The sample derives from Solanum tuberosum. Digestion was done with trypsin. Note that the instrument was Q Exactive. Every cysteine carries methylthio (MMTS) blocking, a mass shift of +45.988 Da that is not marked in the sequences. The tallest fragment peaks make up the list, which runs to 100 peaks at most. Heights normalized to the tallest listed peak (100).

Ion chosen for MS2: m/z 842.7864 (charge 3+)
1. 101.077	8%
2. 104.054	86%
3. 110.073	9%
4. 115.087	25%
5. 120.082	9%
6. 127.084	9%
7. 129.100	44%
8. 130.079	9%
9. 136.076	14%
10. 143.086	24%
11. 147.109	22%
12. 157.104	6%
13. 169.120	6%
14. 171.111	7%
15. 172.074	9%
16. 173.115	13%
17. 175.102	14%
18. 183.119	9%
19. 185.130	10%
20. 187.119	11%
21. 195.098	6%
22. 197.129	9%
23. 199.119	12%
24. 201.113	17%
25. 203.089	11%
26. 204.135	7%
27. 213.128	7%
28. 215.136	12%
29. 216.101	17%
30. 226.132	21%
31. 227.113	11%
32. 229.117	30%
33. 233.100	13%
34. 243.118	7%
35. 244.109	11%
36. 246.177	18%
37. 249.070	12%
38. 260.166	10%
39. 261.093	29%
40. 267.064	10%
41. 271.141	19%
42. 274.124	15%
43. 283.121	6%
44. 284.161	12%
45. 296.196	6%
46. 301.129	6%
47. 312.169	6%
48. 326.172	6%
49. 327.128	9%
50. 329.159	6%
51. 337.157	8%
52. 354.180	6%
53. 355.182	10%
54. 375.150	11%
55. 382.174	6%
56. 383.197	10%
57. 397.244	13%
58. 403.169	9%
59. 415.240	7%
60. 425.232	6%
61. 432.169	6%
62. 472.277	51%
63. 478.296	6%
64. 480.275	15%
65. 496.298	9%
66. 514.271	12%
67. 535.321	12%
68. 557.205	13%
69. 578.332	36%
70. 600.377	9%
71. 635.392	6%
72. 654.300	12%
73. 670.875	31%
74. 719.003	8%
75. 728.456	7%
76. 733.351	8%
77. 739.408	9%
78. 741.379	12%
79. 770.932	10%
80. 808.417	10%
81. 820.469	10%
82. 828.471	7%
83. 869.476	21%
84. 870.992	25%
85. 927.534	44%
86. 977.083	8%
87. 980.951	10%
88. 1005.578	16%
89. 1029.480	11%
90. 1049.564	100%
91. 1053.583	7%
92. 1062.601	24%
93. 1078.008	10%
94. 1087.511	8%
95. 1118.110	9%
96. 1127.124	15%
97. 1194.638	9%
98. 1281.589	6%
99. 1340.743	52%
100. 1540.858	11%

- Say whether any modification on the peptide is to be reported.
  The answer is no.

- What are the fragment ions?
  472.277: y4 | 600.377: y5 +K | 1340.743: y11 | 670.875: y11++ | 1540.858: y13 +TV | 770.932: y13++ | 820.469: y14++ +V | 870.992: y15++ +T | 927.534: y16++ +L | 1005.578: y18++ +GV | 1062.601: y19++ +N | 1127.124: y20++ +E | 274.124: b3 +AAM | 403.169: b4 +E | 1118.110: y20-H2O++ | 557.205: b6-NH3 | 115.087: a2 | 271.141: internal-NGV | 326.172: internal-PEV | 397.244: internal-VTVP | 741.379: internal-PKEEEK | 104.054: imm M

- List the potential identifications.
  AAMENGVLTVTVPKEEEKKPEVK
Estimated confidence: 99%

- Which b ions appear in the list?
  b3 and b4.

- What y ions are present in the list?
  y4, y5, y11, y13, y14, y15, y16, y18, y19 and y20.

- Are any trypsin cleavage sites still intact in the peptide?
  2 in total, after K14 and K18.

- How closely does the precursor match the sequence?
  m/z calculated: 842.7876. Resulting error: -1.5 ppm.